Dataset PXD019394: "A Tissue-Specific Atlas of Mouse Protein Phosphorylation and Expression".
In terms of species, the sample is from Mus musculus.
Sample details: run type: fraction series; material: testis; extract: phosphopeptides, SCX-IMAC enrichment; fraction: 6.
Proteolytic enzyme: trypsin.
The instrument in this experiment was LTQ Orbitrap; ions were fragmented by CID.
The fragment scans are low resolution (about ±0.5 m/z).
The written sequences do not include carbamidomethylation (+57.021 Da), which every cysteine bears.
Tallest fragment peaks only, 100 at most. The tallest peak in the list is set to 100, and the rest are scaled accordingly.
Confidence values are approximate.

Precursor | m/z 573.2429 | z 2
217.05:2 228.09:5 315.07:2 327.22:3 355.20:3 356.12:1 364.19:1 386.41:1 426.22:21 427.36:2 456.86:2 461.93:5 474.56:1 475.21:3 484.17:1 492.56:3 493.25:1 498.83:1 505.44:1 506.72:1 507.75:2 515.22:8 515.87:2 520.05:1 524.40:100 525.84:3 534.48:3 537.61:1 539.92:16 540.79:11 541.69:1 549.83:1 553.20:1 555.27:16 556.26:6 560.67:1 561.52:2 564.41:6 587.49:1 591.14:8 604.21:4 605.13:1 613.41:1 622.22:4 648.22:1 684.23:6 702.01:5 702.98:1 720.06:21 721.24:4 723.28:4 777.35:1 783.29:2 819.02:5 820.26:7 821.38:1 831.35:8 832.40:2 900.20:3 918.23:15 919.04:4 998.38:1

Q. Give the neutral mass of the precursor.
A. 1144.471 Da, which is the difference m/z − 1.00728 multiplied by 2.

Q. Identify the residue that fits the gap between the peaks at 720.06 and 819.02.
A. Delta = 98.96; match: valine (V) (residue mass 99.07).

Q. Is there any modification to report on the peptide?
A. Yes; oxidation on M7 and phosphorylation on S8.

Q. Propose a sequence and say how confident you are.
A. VKVVEEM(ox)S(ph)E (prob. 99%)

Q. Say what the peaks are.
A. 217.05: y2-H3PO4; 228.09: b2; 315.07: y2; 327.22: b3; 426.22: b4; 427.36: b4 iso1; 461.93: y3; 524.40: parent-H3PO4^2+; 555.27: b5; 556.26: b5 iso1; 591.14: y4; 622.22: y5-H3PO4; 684.23: b6; 702.01: y5-H2O; 702.98: y5-H2O iso1; 720.06: y5; 819.02: y6; 820.26: y7-H3PO4; 821.38: y7-H3PO4 iso1; 831.35: b7; 832.40: b7 iso1; 900.20: y7-H2O; 918.23: y7; 919.04: y7 iso1

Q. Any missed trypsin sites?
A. The peptide has 1, after K2.